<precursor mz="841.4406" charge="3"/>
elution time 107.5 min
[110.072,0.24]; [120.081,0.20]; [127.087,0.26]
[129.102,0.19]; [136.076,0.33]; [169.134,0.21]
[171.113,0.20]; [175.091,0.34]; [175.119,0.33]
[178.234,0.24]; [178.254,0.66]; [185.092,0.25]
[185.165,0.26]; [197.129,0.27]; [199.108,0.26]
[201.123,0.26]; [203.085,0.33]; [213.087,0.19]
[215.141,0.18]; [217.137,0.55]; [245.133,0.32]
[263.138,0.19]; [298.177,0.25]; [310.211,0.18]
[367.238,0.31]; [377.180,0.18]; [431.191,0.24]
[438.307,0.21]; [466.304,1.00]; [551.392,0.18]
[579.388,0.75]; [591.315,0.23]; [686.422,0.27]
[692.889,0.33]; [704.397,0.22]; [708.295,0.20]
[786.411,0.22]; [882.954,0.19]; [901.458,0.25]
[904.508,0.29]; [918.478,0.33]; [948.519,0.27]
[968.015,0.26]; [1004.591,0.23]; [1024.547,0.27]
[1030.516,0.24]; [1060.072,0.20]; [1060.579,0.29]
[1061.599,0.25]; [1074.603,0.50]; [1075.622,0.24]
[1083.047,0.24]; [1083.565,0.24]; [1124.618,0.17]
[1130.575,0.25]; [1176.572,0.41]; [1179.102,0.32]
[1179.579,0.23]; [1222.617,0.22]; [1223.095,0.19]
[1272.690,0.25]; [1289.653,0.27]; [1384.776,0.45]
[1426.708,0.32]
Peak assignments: y1 +R (175.119), y6 (686.422), y8 +FD (948.519), y9 +L (1061.599), y19++ (1083.047), b2 +ML (245.133), a2 (217.137), imm. F (120.081)
Shortlist: {"MLLSSLTDDELDKLFDGVILER": "90%"}
Mods: none
Theoretical neutral mass: 2521.2986 Da
Backbone bonds with an ion: 6 of 21
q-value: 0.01
Precursor neutral mass: 2521.300 Da
Order not shown by the fragments: M1-L2, S4-K13, F15-D16, G17-E21
Likely interfering peptide: AMVENYVISPSLEEYLVHLFQDLNSSTHK (4+), giving b2 (203.085), y7 (786.411), y10 (1176.572), y11 (1289.653), y12 (1426.708)

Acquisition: The sample is from Moorella thermoacetica ATCC 39073. Sample details: strain: ATCC 39073. Peptides were produced with trypsin as the protease. Recorded with HCD fragmentation (instrument: Orbitrap Fusion Lumos).